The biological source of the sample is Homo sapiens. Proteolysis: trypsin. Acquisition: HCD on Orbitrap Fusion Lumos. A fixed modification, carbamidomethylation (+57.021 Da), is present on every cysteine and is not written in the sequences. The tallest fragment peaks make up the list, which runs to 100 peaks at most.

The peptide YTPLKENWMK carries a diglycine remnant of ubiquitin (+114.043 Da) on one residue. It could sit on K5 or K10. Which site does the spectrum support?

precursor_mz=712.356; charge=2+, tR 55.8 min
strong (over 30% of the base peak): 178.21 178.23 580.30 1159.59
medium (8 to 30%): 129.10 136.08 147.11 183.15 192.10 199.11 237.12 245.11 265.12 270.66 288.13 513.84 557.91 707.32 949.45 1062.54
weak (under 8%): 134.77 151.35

Modification at K5 explains y1 at 147.11 and y5 at 707.32; modification at K10 does not. The peptide is YTPLK[+114.0429]ENWMK, with the modification on K5.

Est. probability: 99%
Fragment matches: y1 147.11, y5 707.32, y6 949.45, y7 1062.54, y8 1159.59, y8 2+ 580.30, b2 265.12, y1-H2O 129.10, a2 237.12, internal TP 199.11, imm Y 136.08